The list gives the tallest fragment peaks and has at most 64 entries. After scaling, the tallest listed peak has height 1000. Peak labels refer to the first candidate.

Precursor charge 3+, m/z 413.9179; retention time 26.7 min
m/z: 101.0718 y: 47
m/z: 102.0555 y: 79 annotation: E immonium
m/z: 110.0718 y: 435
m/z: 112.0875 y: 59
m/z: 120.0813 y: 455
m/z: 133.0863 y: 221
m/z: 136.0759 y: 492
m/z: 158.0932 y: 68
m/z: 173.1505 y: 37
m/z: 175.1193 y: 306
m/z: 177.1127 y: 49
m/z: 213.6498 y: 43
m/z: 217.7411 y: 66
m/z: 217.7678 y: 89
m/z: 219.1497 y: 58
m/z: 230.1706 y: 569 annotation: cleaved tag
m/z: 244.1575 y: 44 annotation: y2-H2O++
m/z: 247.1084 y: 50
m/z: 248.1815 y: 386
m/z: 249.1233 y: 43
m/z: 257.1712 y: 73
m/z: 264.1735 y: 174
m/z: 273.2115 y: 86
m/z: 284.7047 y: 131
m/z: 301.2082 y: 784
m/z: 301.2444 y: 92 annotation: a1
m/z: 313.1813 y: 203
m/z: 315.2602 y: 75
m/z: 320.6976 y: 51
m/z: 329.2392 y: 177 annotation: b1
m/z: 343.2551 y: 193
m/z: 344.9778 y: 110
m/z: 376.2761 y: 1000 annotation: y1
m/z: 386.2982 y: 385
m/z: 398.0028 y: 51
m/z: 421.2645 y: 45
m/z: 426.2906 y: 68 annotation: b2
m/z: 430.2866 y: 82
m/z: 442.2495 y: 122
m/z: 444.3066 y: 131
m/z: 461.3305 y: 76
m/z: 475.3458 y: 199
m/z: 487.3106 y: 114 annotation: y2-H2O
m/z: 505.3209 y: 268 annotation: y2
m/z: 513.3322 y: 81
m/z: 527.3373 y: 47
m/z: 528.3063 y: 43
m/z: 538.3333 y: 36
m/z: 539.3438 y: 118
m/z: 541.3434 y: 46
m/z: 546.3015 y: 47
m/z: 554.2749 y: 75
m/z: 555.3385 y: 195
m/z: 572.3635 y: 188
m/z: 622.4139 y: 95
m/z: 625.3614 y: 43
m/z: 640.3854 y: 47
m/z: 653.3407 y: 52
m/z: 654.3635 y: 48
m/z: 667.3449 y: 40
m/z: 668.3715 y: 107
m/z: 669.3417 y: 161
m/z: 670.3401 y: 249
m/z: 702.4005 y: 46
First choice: [TMT6plex]-VPPDPEK[TMT6plex] - 65%; else [TMT6plex]-VTAFSEK[TMT6plex] - 20%
The evidence is split between these peptides.

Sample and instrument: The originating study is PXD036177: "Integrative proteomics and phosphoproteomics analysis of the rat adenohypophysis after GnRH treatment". The sample was taken from Rattus norvegicus. Recorded for this sample: material: adenohypophysis; multiplexed conditions: negative control and GnRH (gonadorelin) treated. The peptides come from proteins digested with trypsin. The instrument in this experiment was Q Exactive HF; ions were fragmented by HCD.